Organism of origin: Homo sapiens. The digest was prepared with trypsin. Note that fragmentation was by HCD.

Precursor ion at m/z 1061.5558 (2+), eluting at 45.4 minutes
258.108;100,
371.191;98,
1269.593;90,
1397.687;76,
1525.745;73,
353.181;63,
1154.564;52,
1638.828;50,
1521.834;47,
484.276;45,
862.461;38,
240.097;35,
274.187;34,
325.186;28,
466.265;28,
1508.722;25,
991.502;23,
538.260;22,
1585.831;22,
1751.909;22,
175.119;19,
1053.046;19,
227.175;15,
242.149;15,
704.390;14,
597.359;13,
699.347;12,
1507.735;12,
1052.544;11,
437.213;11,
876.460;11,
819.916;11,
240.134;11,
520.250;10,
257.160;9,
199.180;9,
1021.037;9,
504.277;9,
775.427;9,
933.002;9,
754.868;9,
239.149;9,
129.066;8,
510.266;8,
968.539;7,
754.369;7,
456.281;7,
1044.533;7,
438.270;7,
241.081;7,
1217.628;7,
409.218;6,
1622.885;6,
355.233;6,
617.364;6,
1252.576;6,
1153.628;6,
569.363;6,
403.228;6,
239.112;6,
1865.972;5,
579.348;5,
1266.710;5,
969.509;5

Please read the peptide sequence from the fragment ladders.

Precursor m/z = 1061.5558, charge = 2+, neutral mass = 2121.097 Da.

y ladder from the C-terminus, baseline water + proton = 19.018:
y1 175.119: +156.101 = R
y2 274.187: +99.068 = V
y3 403.228: +129.041 = E
y4 504.277: +101.049 = T
y5 617.364: +113.087 = L/I
y6 704.390: +87.026 = S
y7 775.427: +71.037 = A
y8 862.461: +87.034 = S
y9 991.502: +129.041 = E
y10 1154.564: +163.062 = Y
y11 1269.593: +115.029 = D
y12 1397.687: +128.094 = K
y13 1525.745: +128.058 = Q
y14 1638.828: +113.083 = L/I
y15 1751.909: +113.081 = L/I
The gap from the last y ion to the whole peptide (MH+) is 370.20, which corresponds to an unresolved gap

For the b series, read from the N-terminus and start from a proton (1.007):
b2 258.108: +257.101 = perhaps A + W, or C(+57.02) + P, or E + Q (order unknown)
b3 371.191: +113.083 = L/I
b4 484.276: +113.085 = L/I
b5 597.359: +113.083 = L/I
b? 968.539: +371.180 = an unresolved gap

Combined: <257.101>LLLQKDYESASLTEVR. These steps give only the mass of each gap. Each L may be isoleucine.

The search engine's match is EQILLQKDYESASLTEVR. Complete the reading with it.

Gap 257.101 -> EQ (257.101)
The whole peptide comes to 2121.095 Da, against 2121.097 measured.

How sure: 99%
Fragment annotation: 258.108: b2, 371.191: b3, 1269.593: y11, 1397.687: y12, 1525.745: y13, 353.181: b3-H2O, 1154.564: y10, 1638.828: y14, 484.276: b4, 862.461: y8, 240.097: b2-H2O, 274.187: y2, 466.265: b4-H2O, 1508.722: y13-NH3, 991.502: y9, 1751.909: y15, 175.119: y1, 1053.046: precursor-NH3++, 227.175: IL internal, 242.149: QI internal, 704.390: y6, 597.359: b5, 699.347: y12++, 1507.735: y13-H2O, 1052.544: precursor-H2O++, 876.460: y15++, 819.916: y14++, 257.160: y2-NH3, 199.180: IL-CO internal, 504.277: y4, 775.427: y7, 933.002: y16++, 754.868: y13-NH3++, 968.539: b8, 754.369: y13-H2O++, 456.281: a4, 241.081: b2-NH3, 355.233: QIL internal, 617.364: y5, 1252.576: y11-NH3, 569.363: a5, 403.228: y3, 579.348: b5-H2O